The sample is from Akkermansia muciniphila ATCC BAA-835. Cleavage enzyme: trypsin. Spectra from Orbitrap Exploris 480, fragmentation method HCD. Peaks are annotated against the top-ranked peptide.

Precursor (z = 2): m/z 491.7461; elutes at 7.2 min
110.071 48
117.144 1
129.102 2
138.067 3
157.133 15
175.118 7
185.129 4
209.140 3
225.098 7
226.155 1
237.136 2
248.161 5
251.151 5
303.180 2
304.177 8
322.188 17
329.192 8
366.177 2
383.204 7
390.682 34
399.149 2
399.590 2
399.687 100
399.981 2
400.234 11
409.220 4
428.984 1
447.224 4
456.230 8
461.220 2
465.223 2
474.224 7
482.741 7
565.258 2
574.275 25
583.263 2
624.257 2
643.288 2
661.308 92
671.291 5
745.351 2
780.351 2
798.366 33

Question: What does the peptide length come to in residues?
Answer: The peptide has 8 residues.

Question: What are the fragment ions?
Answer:
399.69  y6(2+)
661.31  y5
110.07  imm. H
390.68  y6-H2O(2+)
798.37  y6
574.28  y4
322.19  b3
157.13  a2
400.23  y3
304.18  b3-H2O
456.23  y7(2+)
175.12  y1
225.10  internal HS
482.74  prec-H2O(2+)
383.20  y3-NH3
251.15  internal LH
447.22  y7-H2O(2+)
185.13  b2
409.22  b4
583.26  b5
565.26  b5-H2O
303.18  y2
780.35  y6-H2O

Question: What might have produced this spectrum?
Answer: ALHSC(pam)PQR - probable